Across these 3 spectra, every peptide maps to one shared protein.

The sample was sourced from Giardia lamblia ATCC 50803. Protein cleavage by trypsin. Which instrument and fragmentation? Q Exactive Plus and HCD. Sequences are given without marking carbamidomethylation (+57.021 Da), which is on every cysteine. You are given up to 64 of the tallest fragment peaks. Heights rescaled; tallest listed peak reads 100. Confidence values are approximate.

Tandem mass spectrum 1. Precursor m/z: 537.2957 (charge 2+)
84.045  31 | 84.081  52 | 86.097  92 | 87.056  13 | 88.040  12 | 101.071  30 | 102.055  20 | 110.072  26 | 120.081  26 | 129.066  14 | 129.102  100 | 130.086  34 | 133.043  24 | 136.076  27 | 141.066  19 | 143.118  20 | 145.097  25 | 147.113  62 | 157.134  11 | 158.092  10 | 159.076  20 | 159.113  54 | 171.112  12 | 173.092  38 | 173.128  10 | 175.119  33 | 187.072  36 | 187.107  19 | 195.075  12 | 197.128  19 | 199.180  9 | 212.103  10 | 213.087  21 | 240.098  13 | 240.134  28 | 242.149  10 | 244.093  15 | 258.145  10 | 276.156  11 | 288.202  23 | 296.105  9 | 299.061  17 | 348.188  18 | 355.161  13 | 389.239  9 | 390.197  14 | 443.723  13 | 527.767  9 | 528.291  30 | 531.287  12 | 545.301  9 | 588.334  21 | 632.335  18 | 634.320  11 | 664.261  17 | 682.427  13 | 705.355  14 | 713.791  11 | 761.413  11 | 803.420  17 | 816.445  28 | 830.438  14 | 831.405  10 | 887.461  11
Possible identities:
1. EKDLAQLEK - 99%
Fragment ions:
84.045	Imm-E-H2O
84.081	Imm-K-NH3
86.097	Imm-L/I
88.040	Imm-D
101.071	Imm-Q
102.055	a1
129.102	y1-H2O
130.086	y1-NH3
147.113	y1
240.134	b2-H2O
258.145	b2
276.156	y2
355.161	b3-H2O
389.239	y3
528.291	precursor-H2O^2
588.334	y5
816.445	y7

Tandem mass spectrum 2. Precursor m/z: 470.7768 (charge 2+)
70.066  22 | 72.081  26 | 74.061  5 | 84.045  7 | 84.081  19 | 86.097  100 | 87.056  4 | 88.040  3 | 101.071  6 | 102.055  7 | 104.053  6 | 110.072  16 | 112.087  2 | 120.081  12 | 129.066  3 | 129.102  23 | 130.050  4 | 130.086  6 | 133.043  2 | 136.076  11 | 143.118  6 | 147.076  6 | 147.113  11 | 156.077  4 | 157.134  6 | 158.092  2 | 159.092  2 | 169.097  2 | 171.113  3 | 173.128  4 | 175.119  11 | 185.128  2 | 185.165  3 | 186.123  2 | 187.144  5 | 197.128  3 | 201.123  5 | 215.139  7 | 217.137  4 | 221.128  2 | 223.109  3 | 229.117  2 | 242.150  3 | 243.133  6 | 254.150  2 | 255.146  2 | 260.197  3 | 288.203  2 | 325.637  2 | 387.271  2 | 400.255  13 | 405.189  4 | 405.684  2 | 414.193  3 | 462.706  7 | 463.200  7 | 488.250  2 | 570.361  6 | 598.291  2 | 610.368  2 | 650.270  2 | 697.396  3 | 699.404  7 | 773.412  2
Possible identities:
1. GAIEAVPGVK - 98%
Fragment ions:
70.066	Imm-P
72.081	Imm-V
84.045	Imm-E-H2O
84.081	Imm-K-NH3
86.097	Imm-L/I
101.071	a2
102.055	Imm-E
129.066	b2
129.102	y1-H2O
130.086	y1-NH3
143.118	internal-AV-CO
147.113	y1
157.134	internal-AI-CO
171.113	internal-AV
185.128	internal-AI
197.128	internal-VP
215.139	internal-IE-CO
242.150	b3
243.133	internal-IE
254.150	internal-VPG
400.255	y4
570.361	y6
699.404	y7

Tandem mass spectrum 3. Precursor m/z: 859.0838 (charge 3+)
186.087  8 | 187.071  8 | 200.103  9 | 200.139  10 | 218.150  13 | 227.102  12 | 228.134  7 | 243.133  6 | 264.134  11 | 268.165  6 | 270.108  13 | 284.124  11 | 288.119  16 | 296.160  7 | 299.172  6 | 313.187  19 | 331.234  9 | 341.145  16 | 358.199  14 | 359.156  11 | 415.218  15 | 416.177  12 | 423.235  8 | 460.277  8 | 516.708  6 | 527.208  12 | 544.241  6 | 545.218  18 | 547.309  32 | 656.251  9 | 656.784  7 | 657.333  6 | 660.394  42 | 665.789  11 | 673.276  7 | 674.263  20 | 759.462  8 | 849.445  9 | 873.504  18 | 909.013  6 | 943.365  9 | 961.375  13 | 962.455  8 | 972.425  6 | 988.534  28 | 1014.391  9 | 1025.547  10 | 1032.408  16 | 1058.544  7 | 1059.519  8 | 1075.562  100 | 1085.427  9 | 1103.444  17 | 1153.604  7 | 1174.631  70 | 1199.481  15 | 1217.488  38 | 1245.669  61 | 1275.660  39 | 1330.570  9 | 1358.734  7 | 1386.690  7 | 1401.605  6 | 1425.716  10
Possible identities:
1. ADTAGEEGTEAANIAVSDNVISELAK - 99%
Fragment ions:
186.087	internal-AN
187.071	b2
200.139	y2-H2O
218.150	y2
228.134	internal-NI
243.133	internal-EL
270.108	b3-H2O
288.119	b3
299.172	internal-ANI
331.234	y3
341.145	b4-H2O
359.156	b4
416.177	b5
460.277	y4
527.208	b6-H2O
545.218	b6
547.309	y5
656.251	b7-H2O
660.394	y6
674.263	b7
759.462	y7
873.504	y8
943.365	b10-H2O
961.375	b10
988.534	y9
1014.391	b11-H2O
1032.408	b11
1058.544	y10-NH3
1075.562	y10
1085.427	b12-H2O
1103.444	b12
1174.631	y11
1199.481	b13-H2O
1217.488	b13
1245.669	y12
1330.570	b14
1401.605	b15

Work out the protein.
Heat shock protein 70 (GL50803_0017432, A8BD15, Giardia intestinalis).

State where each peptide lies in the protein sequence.
GAIEAVPGVK (154-163), EKDLAQLEK (622-630), ADTAGEEGTEAANIAVSDNVISELAK (900-925).

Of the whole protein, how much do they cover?
covered=45; length=1243 residues; coverage=4%